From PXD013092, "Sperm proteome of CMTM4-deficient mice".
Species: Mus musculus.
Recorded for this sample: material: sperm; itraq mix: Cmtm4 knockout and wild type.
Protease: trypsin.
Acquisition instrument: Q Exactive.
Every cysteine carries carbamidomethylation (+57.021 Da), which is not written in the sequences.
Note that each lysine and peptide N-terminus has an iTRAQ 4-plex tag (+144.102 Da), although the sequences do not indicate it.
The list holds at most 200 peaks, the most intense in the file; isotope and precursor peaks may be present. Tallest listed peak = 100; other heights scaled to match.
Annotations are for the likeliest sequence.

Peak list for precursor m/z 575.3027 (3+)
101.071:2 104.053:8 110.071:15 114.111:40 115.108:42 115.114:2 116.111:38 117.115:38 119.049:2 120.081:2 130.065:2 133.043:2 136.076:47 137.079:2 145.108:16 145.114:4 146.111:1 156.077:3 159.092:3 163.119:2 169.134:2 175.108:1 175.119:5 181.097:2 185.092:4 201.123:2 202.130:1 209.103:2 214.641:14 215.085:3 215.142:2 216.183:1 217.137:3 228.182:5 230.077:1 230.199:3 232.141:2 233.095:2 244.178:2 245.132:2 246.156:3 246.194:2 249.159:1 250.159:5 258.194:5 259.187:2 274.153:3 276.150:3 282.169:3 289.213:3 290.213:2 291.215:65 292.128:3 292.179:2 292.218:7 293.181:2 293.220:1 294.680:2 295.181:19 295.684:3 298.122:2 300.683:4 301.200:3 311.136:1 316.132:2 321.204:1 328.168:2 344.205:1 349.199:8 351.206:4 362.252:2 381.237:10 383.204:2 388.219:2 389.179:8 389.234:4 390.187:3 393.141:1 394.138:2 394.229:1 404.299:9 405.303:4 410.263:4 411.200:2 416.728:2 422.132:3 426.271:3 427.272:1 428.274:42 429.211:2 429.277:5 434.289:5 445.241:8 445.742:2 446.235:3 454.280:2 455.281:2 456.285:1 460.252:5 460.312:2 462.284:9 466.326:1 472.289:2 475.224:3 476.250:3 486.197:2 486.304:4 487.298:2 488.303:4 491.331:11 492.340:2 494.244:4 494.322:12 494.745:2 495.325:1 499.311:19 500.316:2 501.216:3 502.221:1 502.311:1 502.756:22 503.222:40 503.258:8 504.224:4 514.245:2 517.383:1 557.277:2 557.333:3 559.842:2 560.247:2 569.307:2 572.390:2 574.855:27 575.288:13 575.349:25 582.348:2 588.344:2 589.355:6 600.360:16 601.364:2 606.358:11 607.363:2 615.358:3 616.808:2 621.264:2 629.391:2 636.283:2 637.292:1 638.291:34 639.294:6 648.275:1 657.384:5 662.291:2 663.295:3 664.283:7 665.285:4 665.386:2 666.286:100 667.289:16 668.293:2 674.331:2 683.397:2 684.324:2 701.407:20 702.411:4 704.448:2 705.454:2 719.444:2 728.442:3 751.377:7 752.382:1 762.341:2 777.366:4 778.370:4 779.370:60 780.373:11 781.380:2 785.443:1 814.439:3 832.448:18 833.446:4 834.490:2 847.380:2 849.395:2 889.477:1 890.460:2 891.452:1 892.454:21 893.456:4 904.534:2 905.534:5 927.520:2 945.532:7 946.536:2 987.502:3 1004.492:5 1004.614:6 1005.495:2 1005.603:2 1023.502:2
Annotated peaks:
- 291.215: y1
- 428.274: y2
- 214.641: y2^2+
- 499.311: y3
- 250.159: y3^2+
- 600.360: y4
- 300.683: y4^2+
- 701.407: y5
- 351.206: y5^2+
- 832.448: y6
- 416.728: y6^2+
- 945.532: y7
- 274.153: b1
- 389.179: b2
- 503.222: b3
- 666.286: b4
- 779.370: b5
- 892.454: b6
- 1023.502: b7
- 410.263: y2-H2O
- 582.348: y4-H2O
- 683.397: y5-H2O
- 814.439: y6-H2O
- 927.520: y7-H2O
- 486.197: b3-NH3
- 648.275: b4-H2O
- 762.341: b5-NH3
- 246.156: a1
- 475.224: a3
- 638.291: a4
- 751.377: a5
- 209.103: internal-AH
- 215.085: internal-MT-H2O
- 217.137: internal-IM-CO
- 230.077: internal-DN
- 233.095: internal-MT
- 245.132: internal-IM
- 393.141: internal-DNY
- 411.200: internal-TTAH
- 104.053: immonium M
- 110.071: immonium H
- 136.076: immonium Y
- 145.108: whole tag
- 114.111: reporter
- 115.108: reporter
- 115.114: reporter
- 116.111: reporter
- 117.115: reporter
- 137.079: immonium Y iso1
- 146.111: whole tag iso1
- 215.142: y2^2+ iso1
- 292.218: y1 iso1
- 293.220: y1 iso2
- 429.277: y2 iso1
- 500.316: y3 iso1
- 504.224: b3 iso1
- 601.364: y4 iso1
- 639.294: a4 iso1
- 667.289: b4 iso1
- 668.293: b4 iso2
- 702.411: y5 iso1
- 752.382: a5 iso1
- 780.373: b5 iso1
- 781.380: b5 iso2
- 833.446: y6 iso1
- 893.456: b6 iso1
- 946.536: y7 iso1
Rank 1: EDNYIIMTTAHK [99%]
Chemical formula: C70[13C]6H122N18[15N]2O23S
Monoisotopic mass: 1722.8854 Da
Error: +0.5 ppm
Matched intensity: 64%
Cleavages seen: 11 of 11
From protein: Endoplasmic reticulum lectin 1 (Erlec1, Q8VEH8)
Location: 63-74
Precursor neutral mass: 1722.886 Da